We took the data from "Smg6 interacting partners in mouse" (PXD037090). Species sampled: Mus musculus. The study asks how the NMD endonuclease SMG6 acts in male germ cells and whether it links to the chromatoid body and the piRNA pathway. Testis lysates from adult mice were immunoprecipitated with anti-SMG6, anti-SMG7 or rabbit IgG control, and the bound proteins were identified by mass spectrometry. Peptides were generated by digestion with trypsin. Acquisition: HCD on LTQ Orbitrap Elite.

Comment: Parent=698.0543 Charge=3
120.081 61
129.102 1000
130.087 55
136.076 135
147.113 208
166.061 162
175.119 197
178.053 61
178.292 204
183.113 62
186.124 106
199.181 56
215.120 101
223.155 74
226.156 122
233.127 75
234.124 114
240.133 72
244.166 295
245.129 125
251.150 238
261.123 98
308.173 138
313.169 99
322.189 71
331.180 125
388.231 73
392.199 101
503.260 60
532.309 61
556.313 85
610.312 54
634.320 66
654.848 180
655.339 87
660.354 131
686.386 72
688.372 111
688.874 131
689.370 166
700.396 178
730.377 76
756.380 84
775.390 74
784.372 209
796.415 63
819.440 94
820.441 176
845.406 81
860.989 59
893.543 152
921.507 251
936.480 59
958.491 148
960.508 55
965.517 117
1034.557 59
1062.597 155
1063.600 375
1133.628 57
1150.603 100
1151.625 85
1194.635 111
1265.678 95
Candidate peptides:
1) IHAEIKNSLKIDNLDVNR (confidence 90%)
PTMs: none; Molecular formula: C90H154N28O29; Monoisotopic mass: 2091.1437 Da; Precursor error: -1.2 ppm; Backbone bonds with an ion: 8 of 17; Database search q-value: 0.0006; Source protein: PC4 and SFRS1-interacting protein (Psip1, Q99JF8); Residues: 353-370
Annotation:
- 175.12: y1
- 223.16: a2
- 251.15: b2
- 322.19: b3
- 388.23: y3
- 503.26: y4
- 730.38: y6
- 845.41: y7
- 921.51: y16 2+
- 958.49: y8